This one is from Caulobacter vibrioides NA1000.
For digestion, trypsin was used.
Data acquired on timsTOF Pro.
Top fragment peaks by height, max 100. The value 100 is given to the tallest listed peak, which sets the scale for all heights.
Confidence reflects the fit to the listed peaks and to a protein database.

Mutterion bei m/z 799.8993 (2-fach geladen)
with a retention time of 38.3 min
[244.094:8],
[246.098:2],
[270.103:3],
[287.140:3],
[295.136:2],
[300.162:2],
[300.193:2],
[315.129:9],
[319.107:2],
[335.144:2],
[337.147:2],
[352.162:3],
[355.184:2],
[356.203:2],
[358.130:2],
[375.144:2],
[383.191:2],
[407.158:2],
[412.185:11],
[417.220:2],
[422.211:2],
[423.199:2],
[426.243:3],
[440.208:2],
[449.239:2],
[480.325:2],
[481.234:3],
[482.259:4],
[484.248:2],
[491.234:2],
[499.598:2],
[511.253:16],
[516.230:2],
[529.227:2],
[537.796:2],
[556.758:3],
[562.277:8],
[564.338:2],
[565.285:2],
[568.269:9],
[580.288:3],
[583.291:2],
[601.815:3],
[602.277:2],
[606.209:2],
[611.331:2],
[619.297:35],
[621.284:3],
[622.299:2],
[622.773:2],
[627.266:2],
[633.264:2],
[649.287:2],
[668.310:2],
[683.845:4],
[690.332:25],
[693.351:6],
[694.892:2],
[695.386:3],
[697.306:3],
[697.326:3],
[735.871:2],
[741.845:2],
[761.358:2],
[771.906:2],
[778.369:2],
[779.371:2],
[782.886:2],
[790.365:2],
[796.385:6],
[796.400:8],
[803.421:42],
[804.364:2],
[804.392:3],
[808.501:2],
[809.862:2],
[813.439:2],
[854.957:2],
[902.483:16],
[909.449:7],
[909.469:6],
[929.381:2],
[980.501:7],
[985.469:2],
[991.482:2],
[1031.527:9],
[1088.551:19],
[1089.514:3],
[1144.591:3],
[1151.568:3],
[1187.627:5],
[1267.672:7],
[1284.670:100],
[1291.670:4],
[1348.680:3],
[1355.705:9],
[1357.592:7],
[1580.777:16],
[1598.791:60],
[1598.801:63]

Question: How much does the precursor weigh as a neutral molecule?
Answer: Take the m/z, subtract 1.00728, multiply what remains by 2, and you get 1597.784 Da.

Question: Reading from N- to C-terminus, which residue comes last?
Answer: Arginine (R)

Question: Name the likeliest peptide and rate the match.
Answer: GADAPVGEVLAGNLC[Carbamidomethyl]R
Probability: 99%

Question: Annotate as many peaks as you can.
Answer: y12 = 1284.670; precursor = 1598.791; y7 = 803.421; y5 = 619.297; y6 = 690.332; y10 = 1088.551; b6 = 511.253; y8 = 902.483; b5 = 412.185; b7 = 568.269; y13 = 1355.705; y9 = 1031.527; b4 = 315.129; b3 = 244.094; y4 = 562.277; b11 = 980.501; b10 = 909.469; b9 = 796.385; y11 = 1187.627; int(PVGEV) = 482.259; b8 = 697.306; b13 = 1151.568; y5-NH3 = 602.277; b9-H2O = 778.369; int(DAPV) = 383.191; y2 = 335.144; y14++ = 735.871